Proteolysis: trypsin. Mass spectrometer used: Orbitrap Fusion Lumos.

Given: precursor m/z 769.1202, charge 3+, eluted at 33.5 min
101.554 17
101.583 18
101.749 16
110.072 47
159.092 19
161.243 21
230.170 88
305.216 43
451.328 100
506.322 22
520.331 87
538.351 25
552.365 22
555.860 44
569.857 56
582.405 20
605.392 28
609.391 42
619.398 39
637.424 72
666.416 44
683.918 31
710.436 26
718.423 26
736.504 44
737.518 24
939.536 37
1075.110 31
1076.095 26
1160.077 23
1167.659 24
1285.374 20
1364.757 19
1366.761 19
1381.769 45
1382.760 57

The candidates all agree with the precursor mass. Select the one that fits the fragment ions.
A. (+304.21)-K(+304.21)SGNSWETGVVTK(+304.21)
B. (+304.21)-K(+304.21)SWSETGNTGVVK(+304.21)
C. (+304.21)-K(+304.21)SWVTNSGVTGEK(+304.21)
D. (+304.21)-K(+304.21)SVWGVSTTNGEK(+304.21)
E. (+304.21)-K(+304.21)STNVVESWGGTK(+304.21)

Option E. Counting the matched b and y ions gives 3 for A, 2 for B, 2 for C, 2 for D and 10 for E.

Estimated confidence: 0.99
Annotated peaks:
451.328 y1
552.365 y2
609.391 y3
666.416 y4
939.536 y6
1167.659 y8
737.518 b1
520.331 b4++
569.857 b5++
619.398 b6++
683.918 b7++
718.423 b8-H2O++
159.092 imm W
305.216 intact tag